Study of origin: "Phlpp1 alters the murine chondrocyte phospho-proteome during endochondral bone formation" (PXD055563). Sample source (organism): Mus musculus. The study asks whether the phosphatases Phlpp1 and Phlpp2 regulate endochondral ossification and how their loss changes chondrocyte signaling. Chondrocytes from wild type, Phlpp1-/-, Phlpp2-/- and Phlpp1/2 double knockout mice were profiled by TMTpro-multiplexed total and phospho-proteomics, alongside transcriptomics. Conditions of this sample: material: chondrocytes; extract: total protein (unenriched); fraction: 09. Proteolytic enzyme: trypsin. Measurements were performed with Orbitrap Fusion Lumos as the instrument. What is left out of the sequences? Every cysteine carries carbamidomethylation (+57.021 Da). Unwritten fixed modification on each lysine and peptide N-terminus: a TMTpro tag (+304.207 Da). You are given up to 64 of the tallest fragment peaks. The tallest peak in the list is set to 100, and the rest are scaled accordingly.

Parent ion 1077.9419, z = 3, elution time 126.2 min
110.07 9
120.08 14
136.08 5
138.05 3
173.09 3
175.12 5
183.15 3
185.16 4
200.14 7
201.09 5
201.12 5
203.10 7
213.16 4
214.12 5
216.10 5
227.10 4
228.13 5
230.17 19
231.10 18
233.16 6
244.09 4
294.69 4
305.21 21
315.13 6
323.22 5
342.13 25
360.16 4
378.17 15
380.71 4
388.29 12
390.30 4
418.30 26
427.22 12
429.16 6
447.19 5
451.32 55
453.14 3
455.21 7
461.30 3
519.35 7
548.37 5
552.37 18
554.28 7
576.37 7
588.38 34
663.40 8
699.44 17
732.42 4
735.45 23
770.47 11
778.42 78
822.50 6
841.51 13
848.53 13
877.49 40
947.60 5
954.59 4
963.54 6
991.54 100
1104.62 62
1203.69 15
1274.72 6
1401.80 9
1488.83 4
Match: LTGSDVNLVAENLLSPEDIVLFHK
Probability: 0.99
Modifications: only the fixed ones
Monoisotopic mass: 3230.8048 Da
Error: -0.3 ppm
Share of listed intensity explained: 78%
Bonds covered: 17 of 23
From protein: Low-density lipoprotein receptor (Ldlr, P35951)
Species: Mus musculus
Measured neutral mass: 3230.804 Da
Order not fixed by the main ion series: E11-L14, P16-I19
Peak assignments:
  110.07 Imm-H
  120.08 Imm-F
  173.09 internal-AE-CO
  185.16 internal-LV-CO
  200.14 internal-NL-CO
  201.09 internal-AE
  201.12 internal-LS
  213.16 internal-LV
  214.12 internal-VN
  216.10 internal-EN-CO
  227.10 internal-PE
  228.13 internal-NL
  244.09 internal-EN
  294.69 y(2)++
  305.21 cleaved tag
  315.13 internal-AEN
  342.13 internal-PED
  390.30 a(1)+
  418.30 b(1)+
  427.22 internal-LSPE
  429.16 internal-SPED
  451.32 y(1)+
  455.21 internal-PEDI
  519.35 b(2)+
  548.37 a(3)+
  554.28 internal-PEDIV
  576.37 b(3)+
  588.38 y(2)+
  663.40 b(4)+
  735.45 y(3)+
  778.42 b(5)+
  848.53 y(4)+
  877.49 b(6)+
  947.60 y(5)+
  963.54 a(7)+
  991.54 b(7)+
  1104.62 b(8)+
  1203.69 b(9)+
  1274.72 b(10)+
  1401.80 y(9)+
  1488.83 y(10)+